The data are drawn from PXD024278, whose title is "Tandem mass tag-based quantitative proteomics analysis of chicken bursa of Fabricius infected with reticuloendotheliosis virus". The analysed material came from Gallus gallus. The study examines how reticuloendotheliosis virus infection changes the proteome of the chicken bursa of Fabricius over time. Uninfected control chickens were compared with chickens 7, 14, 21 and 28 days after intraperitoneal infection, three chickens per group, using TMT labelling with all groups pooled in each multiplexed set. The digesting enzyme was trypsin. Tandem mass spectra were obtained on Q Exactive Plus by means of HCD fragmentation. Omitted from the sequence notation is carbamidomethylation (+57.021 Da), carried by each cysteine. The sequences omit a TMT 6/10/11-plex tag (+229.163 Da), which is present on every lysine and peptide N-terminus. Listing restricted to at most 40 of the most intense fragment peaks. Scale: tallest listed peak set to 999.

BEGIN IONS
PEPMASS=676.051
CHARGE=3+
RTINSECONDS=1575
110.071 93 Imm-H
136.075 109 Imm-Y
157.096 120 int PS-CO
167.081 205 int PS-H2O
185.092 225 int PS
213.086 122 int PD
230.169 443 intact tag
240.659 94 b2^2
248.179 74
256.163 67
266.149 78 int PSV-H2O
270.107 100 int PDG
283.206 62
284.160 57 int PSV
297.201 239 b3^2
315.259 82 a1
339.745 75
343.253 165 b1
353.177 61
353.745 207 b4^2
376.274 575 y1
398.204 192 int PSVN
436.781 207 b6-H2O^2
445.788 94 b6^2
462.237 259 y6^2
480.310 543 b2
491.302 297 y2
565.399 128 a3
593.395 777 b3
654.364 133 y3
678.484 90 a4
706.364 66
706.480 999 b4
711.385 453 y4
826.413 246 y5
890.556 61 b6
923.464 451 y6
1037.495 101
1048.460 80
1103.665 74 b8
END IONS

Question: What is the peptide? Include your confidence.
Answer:
* IHLLPSVNPDGYDK 99%

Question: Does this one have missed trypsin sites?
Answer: None present.

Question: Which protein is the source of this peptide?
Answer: Inactive carboxypeptidase-like protein X2 (CPXM2, A0A8V0XDI9), residues 391 to 404.

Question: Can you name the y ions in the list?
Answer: y1, y2, y3, y4, y5 and y6.